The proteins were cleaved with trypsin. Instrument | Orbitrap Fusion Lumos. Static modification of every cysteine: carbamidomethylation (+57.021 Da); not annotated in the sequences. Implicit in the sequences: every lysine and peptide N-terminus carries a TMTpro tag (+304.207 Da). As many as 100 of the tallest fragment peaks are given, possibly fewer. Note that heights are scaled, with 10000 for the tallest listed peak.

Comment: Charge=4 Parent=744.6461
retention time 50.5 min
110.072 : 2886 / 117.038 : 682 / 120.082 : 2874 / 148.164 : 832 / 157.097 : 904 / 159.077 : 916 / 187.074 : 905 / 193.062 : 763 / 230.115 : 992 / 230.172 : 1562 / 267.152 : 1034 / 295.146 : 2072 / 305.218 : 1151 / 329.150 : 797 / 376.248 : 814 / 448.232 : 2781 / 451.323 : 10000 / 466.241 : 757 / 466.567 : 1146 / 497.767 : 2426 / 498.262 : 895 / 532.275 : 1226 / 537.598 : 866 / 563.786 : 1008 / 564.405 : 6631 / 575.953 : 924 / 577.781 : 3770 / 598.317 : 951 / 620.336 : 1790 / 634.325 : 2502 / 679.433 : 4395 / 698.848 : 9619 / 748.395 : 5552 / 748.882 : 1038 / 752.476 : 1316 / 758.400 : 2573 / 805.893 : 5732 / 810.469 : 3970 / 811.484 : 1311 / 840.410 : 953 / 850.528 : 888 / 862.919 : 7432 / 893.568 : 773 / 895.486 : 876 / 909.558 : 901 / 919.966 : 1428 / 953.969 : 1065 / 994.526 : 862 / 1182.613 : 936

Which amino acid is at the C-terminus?
K = lysine.

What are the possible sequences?
AGGMHHVCIEVDNISAAVMDLK, 99%

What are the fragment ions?
110.072 is imm H; 159.077 is internal SA; 230.115 is internal SAA; 305.218 is intact tag; 329.150 is internal VDN; 376.248 is b1; 448.232 is b6²⁺; 451.323 is y1; 497.767 is b7²⁺; 537.598 is b12³⁺; 564.405 is y2; 577.781 is b8²⁺; 634.325 is b9²⁺; 679.433 is y3; 698.848 is b10²⁺; 758.400 is b5; 805.893 is b12²⁺; 810.469 is y4; 862.919 is b13²⁺; 953.969 is b15-H2O²⁺; 994.526 is b7